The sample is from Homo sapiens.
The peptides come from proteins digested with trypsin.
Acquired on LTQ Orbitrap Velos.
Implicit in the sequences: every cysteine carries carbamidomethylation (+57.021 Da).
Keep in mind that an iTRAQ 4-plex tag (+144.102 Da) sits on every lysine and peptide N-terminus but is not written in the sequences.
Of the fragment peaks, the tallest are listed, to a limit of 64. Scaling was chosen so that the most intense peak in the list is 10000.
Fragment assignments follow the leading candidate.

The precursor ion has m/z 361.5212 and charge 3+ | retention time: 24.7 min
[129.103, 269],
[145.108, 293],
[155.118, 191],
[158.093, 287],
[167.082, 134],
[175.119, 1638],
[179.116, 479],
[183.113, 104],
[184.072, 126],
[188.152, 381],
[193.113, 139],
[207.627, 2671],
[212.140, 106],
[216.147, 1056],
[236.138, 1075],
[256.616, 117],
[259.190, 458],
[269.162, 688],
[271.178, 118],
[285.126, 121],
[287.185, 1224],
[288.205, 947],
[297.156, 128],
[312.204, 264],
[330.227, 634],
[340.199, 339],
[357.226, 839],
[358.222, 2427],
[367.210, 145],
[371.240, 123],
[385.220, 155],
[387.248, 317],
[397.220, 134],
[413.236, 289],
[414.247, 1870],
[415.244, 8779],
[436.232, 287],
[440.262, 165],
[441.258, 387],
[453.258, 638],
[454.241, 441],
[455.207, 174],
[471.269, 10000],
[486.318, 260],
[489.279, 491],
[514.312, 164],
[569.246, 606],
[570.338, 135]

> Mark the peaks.
y5-H3PO4: 471.269
b4: 415.244
y4-H3PO4 2+: 207.627
b3: 358.222
y4-H3PO4: 414.247
y1: 175.119
b2: 287.185
y5-H3PO4 2+: 236.138
b1: 216.147
y2: 288.205
y3-H3PO4: 357.226
a3: 330.227
y5: 569.246
y3-H3PO4 2+: 179.116
a2: 259.190
a1: 188.152
a4: 387.248
tag ion: 145.108
y1-NH3: 158.093
a5: 486.318
y3: 455.207
b5: 514.312
y9-H3PO4 2+: 385.220
y6-H3PO4: 570.338
y5 2+: 285.126
y2-NH3: 271.178
y4 2+: 256.616

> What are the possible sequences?
AAAGVGGS[Phospho]LR
Match confidence: near certain, 99%
Runners-up: none

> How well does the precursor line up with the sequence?
Theoretical m/z = 361.5207, thus error = +1.3 ppm.